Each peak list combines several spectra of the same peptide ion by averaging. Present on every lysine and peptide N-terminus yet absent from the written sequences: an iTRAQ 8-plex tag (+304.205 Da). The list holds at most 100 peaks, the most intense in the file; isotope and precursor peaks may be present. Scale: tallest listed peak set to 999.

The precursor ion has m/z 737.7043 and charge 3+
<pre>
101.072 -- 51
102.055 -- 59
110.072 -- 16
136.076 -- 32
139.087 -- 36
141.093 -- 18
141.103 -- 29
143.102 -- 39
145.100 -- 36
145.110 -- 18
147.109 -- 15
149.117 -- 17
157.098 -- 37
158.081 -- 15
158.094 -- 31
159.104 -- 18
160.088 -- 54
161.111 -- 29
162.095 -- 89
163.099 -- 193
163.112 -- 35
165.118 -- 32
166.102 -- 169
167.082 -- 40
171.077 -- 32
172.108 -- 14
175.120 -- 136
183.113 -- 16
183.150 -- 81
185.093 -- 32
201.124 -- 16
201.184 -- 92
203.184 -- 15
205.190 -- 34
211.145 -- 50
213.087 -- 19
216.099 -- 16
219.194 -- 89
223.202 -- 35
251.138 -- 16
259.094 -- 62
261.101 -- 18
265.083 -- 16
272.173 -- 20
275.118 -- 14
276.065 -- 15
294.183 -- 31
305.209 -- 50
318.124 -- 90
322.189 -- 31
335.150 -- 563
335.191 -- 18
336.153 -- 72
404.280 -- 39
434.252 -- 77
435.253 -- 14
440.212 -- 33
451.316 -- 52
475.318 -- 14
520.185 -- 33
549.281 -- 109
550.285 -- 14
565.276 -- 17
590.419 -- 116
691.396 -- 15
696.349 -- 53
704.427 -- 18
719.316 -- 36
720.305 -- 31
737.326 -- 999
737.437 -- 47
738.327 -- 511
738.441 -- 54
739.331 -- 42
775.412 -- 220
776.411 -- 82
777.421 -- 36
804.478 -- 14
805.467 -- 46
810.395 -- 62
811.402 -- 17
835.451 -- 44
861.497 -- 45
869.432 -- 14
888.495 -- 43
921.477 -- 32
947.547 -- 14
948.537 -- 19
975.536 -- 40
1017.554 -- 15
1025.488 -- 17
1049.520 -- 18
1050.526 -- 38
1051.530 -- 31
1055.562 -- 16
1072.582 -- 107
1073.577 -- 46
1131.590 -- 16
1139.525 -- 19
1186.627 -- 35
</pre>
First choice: EDFNSQNPSLPLNEFR (0.99)
Modified residues: only the fixed ones | Elemental formula: C90[13C]7H147N26[15N]O32 | Theoretical neutral mass: 2210.0911 Da | Protein match: Uncharacterized protein YiiQ (yiiQ, P32160) | Protein positions: 51-66 | Species: Escherichia coli | Stretches of unproven order: S5-Q6, P11-L12, N13-E14
Annotation: {"101.07": "immonium Q", "102.06": "immonium E", "158.09": "y1-NH3", "175.12": "y1", "305.21": "tag ion", "322.19": "y2", "434.25": "b1", "435.25": "b1 iso1", "549.28": "b2", "550.29": "b2 iso1", "565.28": "y4", "696.35": "b3", "775.41": "y6", "776.41": "y6 iso1", "777.42": "y6 iso2", "810.40": "b4", "811.40": "b4 iso1", "888.50": "y7", "975.54": "y8", "1025.49": "b6", "1055.56": "y9-NH3", "1072.58": "y9", "1073.58": "y9 iso1", "1139.53": "b7", "1186.63": "y10"}

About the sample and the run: Sample source (organism): Escherichia coli. How were the ions fragmented? By HCD.